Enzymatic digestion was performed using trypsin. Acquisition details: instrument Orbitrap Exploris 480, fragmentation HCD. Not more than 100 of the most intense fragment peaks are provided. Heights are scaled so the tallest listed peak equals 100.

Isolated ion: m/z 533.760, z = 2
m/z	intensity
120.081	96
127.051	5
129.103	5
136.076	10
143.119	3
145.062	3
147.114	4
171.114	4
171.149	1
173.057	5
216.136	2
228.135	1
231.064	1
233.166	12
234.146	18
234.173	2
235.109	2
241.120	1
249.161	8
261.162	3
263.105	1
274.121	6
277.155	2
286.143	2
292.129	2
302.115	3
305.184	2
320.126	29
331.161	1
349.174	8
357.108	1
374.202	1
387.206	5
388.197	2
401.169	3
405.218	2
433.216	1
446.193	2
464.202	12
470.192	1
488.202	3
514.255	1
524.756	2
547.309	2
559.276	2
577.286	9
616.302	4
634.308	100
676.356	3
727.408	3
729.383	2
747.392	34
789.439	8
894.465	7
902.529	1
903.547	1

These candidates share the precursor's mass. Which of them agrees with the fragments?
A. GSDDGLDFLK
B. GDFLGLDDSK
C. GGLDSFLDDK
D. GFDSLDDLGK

Answer: B

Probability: 0.99
Ions assigned: 634.308 (y6) | 120.081 (Imm-F) | 747.392 (y7) | 320.126 (b3) | 234.146 (y2) | 464.202 (y4) | 233.166 (internal-FL-CO) | 577.286 (y5) | 349.174 (y3) | 894.465 (y8) | 173.057 (b2) | 129.103 (y1-H2O) | 616.302 (y6-H2O) | 147.114 (y1) | 171.114 (internal-LG) | 145.062 (a2) | 261.162 (internal-FL) | 143.119 (internal-LG-CO) | 401.169 (internal-GLDD) | 302.115 (b3-H2O) | 216.136 (y2-H2O) | 286.143 (internal-GLD) | 524.756 (p-H2O(2+)) | 292.129 (a3) | 235.109 (internal-DF-CO) | 446.193 (y4-H2O) | 729.383 (y7-H2O) | 559.276 (y5-H2O) | 263.105 (internal-DF) | 231.064 (internal-DD) | 331.161 (y3-H2O) | 374.202 (y7(2+))
Likely also present: YLLELEGTK (2+, m/z 533.30): 277.155 (b2) | 305.184 (y3) | 547.309 (y5) | 676.356 (y6) | 789.439 (y7) | 902.529 (y8)